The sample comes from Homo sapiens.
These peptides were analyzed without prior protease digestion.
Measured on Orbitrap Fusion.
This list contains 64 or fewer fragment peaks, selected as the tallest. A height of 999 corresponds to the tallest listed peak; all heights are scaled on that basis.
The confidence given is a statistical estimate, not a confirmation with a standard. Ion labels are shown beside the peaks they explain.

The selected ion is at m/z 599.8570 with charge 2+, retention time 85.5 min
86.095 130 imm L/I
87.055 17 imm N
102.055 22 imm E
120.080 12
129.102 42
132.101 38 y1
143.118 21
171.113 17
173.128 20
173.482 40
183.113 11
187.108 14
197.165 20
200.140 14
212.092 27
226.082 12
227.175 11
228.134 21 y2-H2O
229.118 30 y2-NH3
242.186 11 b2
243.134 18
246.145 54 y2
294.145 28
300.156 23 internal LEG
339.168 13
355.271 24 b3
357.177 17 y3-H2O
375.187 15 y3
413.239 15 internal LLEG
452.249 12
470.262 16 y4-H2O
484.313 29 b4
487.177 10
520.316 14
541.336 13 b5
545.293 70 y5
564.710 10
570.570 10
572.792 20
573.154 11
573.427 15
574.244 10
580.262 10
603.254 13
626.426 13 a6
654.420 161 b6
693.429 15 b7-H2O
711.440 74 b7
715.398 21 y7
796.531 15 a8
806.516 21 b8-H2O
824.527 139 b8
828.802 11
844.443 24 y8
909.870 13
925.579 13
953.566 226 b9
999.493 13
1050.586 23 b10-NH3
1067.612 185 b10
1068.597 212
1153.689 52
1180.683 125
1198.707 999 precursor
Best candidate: KLLEGIGLENL
Match probability: 99%
PTMs: none | Monoisotopic mass: 1197.6969 Da | Precursor error: +2.1 ppm | Bond coverage: 9 of 10 | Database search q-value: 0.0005 | Protein match: DnaJ homolog subfamily C member 13 (DNAJC13, O75165) | Location: 2139-2149 | Protein's organism: Homo sapiens